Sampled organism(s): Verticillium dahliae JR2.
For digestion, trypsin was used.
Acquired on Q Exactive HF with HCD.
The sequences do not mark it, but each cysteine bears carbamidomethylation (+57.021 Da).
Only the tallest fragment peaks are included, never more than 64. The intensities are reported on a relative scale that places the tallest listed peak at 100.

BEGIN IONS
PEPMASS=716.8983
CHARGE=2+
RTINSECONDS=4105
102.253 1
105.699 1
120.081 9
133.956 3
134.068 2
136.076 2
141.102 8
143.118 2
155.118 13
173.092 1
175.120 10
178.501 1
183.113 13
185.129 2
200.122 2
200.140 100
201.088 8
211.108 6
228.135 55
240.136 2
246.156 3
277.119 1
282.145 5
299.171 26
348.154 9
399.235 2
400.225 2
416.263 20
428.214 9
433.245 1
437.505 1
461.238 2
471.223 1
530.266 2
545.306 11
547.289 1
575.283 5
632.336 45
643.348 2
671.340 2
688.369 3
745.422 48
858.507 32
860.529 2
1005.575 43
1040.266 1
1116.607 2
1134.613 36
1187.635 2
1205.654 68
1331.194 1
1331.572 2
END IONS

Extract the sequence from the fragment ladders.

Converting the precursor at m/z 716.8983 (2+) to neutral mass gives 1431.782 Da.

The y series goes from the C-terminus, and its starting value is water plus a proton (19.018):
y1 175.120: +156.102 = R
y2 246.156: +71.036 = A
y4 416.263: +170.107 = a gap that could be A + V, or G + L/I
y5 545.306: +129.043 = E
y6 632.336: +87.030 = S
y7 745.422: +113.086 = L/I
y8 858.507: +113.085 = L/I
y9 1005.575: +147.068 = F
y10 1134.613: +129.038 = E
y11 1205.654: +71.041 = A
Taking the last y ion from MH+ leaves 227.14 = a gap that could be A + R, or L/I + N, or Q + V

b series, read from the N-terminus, beginning at a proton (1.007):
b2 228.135: +227.128 = a gap that could be A + R, or L/I + N, or Q + V
b3 299.171: +71.036 = A
b4 428.214: +129.043 = E
b5 575.283: +147.069 = F
b6 688.369: +113.086 = L/I
b 1187.635: +499.266 = a gap, left open
Delta (MH+ - H2O - last b): 227.14 = a gap that could be A + R, or K + V, or L/I + N, or Q + V

So far the sequence reads <227.128>AEFLLSE<170.107>AR, with masses in place of the unread parts. Leu and Ile weigh the same, so both are written L.

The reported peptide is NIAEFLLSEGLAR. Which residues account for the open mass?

227.128 Da is NI, whose residues add up to 227.127.
170.107 Da is GL, whose residues add up to 170.106.
Peptide mass: 1431.772 Da (calculated).

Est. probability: 99%
What each peak is: 120.081 imm F, 173.092 internal AE-28, 175.120 y1, 185.129 internal IA, 200.140 a2, 201.088 internal AE, 211.108 b2-17, 228.135 b2, 246.156 y2, 277.119 internal EF, 282.145 b3-17, 299.171 b3, 348.154 internal AEF, 399.235 y4-17, 416.263 y4, 428.214 b4, 461.238 internal IAEF, 545.306 y5, 547.289 a5, 575.283 b5, 632.336 y6, 671.340 b6-17, 688.369 b6, 745.422 y7, 858.507 y8, 1005.575 y9, 1116.607 y10-18, 1134.613 y10, 1187.635 b11, 1205.654 y11